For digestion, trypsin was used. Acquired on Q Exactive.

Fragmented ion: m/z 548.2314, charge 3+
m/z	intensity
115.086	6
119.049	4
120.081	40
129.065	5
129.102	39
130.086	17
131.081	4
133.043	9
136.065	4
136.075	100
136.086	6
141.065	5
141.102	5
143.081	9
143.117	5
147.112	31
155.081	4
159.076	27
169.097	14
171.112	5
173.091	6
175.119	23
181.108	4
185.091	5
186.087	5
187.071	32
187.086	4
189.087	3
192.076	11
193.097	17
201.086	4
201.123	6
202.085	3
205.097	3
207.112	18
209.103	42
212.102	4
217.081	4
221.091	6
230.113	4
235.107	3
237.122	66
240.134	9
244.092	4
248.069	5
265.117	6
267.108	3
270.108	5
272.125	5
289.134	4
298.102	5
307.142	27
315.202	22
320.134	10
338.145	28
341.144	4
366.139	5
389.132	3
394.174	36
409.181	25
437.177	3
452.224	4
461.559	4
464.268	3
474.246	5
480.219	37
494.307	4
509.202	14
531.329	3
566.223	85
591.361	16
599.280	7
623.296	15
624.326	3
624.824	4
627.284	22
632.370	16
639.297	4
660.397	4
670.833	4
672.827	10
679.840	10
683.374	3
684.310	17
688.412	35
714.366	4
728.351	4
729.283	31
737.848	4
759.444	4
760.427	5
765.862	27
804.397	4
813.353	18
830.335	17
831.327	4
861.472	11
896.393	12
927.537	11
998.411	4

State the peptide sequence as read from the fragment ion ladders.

Converting the precursor at m/z 548.2314 (3+) to neutral mass gives 1641.672 Da.

The y-ion series, read from the C-terminus, with a start of 19.018 (water plus a proton):
y1 147.112: +128.094 = K
y2 307.142: +160.030 = C(+57.02)
y3 394.174: +87.032 = S
y4 509.202: +115.028 = D
y5 566.223: +57.021 = G
y6 729.283: +163.060 = Y
y7 830.335: +101.052 = T
Last y -> MH+ (whole peptide): 812.34 = a gap, not read here

b ladder (N-terminus first), start = proton (1.007):
b2 209.103: +208.096 = perhaps A + H (order unknown)
b3 338.145: +129.042 = E
b4 409.181: +71.036 = A
b5 480.219: +71.038 = A
b6 627.284: +147.065 = F
b7 684.310: +57.026 = G
b8 813.353: +129.043 = E

From these steps alone: <208.096>EAAFGETYGDSC(cam)K.

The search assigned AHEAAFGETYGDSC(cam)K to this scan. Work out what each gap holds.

208.096 = AH (calculated 208.096)
Its calculated mass is 1641.673 Da, and the precursor gives 1641.672.

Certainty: 0.99
Assignments: 147.11 (y1), 307.14 (y2), 394.17 (y3), 509.20 (y4), 566.22 (y5), 729.28 (y6), 830.34 (y7), 209.10 (b2), 338.15 (b3), 409.18 (b4), 205.10 (b4++), 480.22 (b5), 627.28 (b6), 684.31 (b7), 813.35 (b8), 129.10 (y1-H2O), 130.09 (y1-NH3), 289.13 (y2-H2O), 320.13 (b3-H2O), 896.39 (b9-H2O), 181.11 (a2), 452.22 (a5), 115.09 (int(AA-CO)), 143.08 (int(AA)), 159.08 (int(GE-CO)), 173.09 (int(EA-CO)), 187.07 (int(GE)), 193.10 (int(YG-CO)), 201.09 (int(EA)), 221.09 (int(YG)), 237.12 (int(TY-CO)), 248.07 (int(SC(cam))), 265.12 (int(TY)), 267.11 (int(HE)), 272.13 (int(EAA)), 120.08 (immonium F), 133.04 (immonium C(cam)), 136.08 (immonium Y)